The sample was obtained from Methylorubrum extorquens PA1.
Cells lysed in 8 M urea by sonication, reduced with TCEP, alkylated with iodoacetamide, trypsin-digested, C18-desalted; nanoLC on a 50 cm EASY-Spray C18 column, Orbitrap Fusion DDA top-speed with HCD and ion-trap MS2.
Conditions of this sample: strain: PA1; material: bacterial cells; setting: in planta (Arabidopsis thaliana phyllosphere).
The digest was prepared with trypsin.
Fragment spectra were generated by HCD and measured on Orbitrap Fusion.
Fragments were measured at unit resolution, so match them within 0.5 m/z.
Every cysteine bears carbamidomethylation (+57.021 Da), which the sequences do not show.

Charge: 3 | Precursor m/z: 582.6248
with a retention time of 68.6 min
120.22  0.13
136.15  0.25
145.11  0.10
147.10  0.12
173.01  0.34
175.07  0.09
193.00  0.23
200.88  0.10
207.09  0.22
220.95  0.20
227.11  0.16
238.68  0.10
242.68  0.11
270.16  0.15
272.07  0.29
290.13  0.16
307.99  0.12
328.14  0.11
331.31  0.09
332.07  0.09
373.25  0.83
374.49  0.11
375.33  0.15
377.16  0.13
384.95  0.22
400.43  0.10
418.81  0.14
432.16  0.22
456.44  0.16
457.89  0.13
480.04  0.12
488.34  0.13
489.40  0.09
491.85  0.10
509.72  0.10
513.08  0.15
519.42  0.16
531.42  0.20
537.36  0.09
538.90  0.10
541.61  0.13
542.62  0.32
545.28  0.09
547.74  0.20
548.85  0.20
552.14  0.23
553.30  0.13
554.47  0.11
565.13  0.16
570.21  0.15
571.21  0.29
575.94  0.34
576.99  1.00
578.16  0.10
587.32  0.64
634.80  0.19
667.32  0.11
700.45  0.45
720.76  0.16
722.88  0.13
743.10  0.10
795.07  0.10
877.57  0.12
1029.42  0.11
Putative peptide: GYSIGPDDQLIVDPEK [0.99]
Precursor error: +0.4 ppm
Explained intensity: 34%
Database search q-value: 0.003
Order not fixed by the main ion series: G1-Y2, I4-G5, P6-L10, P14-E15
What each peak is:
| m/z | ion |
|---|---|
| 576.99 | parent-18^3 |
| 373.25 | y3 |
| 587.32 | y5 |
| 700.45 | y6 |
| 136.15 | imm Y |
| 220.95 | b2 |
| 634.80 | y11^2 |
| 290.13 | b3-18 |
| 488.34 | y4 |
| 307.99 | b3 |
| 147.10 | y1 |